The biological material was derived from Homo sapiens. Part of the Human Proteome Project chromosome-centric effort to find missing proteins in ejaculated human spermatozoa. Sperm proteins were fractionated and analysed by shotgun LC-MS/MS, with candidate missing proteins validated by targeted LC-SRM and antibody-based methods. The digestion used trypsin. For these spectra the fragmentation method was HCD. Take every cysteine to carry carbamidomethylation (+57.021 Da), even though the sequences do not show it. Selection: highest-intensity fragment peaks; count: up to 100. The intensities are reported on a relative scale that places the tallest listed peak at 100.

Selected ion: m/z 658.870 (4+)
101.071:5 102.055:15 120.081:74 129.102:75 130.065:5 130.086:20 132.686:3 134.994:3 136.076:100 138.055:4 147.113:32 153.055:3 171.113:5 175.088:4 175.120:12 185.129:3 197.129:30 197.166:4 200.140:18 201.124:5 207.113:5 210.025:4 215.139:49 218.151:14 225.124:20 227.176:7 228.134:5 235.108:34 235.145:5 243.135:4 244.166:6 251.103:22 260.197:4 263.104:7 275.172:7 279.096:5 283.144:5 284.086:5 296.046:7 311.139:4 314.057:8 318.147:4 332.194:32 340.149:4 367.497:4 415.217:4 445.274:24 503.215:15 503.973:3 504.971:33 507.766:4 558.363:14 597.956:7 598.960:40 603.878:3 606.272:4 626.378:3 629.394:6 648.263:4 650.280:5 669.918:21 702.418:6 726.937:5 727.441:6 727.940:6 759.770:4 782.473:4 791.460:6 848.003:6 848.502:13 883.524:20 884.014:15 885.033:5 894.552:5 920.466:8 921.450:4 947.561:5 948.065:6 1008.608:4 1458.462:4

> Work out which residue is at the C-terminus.
Lysine, symbol K.

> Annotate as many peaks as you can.
a1 at 102.055, immonium F at 120.081, y1-H2O at 129.102, y1-NH3 at 130.086, immonium Y at 136.076, y1 at 147.113, int LG at 171.113, int AL at 185.129, int PV at 197.129, y2-H2O at 200.140, y2-NH3 at 201.124, a2 at 215.139, y2 at 218.151, b2-H2O at 225.124, int IL at 227.176, int LGG at 228.134, b2 at 243.135, int DY-CO at 251.103, y3 at 275.172, int DY at 279.096, int YF-CO at 283.144, int YF at 311.139, y4 at 332.194, b3-H2O at 340.149, y5 at 445.274, b4-H2O at 503.215, y6 at 558.363, y7 at 629.394, b5-H2O at 650.280, y13^2+ at 669.918, y14^2+ at 726.937, y14^2+ isotope at 727.441, y14^2+ 2nd isotope at 727.940, y15^2+ at 791.460, y16^2+ at 848.003, y17^2+ at 883.524, b8-H2O at 920.466, b8-NH3 at 921.450, y18^2+ at 947.561, y18^2+ isotope at 948.065

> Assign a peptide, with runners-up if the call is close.
ELDYFAKALENPVRPFLAILGGAK (99%)